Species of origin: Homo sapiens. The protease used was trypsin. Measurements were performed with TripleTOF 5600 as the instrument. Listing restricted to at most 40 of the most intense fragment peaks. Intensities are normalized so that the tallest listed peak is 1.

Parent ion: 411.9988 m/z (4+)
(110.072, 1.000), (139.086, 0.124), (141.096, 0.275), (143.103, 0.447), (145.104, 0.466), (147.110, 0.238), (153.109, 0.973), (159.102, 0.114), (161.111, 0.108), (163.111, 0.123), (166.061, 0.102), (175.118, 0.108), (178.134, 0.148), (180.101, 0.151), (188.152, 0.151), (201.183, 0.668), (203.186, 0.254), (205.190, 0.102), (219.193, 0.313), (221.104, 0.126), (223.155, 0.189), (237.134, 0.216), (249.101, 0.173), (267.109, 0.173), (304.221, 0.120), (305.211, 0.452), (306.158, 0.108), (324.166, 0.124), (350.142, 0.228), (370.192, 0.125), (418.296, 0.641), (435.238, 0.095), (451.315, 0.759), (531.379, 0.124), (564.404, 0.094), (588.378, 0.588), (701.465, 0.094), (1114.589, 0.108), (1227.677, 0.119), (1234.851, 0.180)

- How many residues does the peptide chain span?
  Residues: 8.

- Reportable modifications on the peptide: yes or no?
  Yes, this peptide carries an iTRAQ 8-plex tag on the N-terminus, oxidation on M3 and an iTRAQ 8-plex tag on K8.

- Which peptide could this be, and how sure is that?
  (itraq8)-ILM(ox)EHIHK(itraq8)
Confidence: 99%

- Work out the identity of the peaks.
  m/z 110.072: Imm-H
m/z 305.211: intact tag
m/z 418.296: b1
m/z 451.315: y1
m/z 531.379: b2
m/z 588.378: y2
m/z 701.465: y3
m/z 1114.589: y6
m/z 1227.677: y7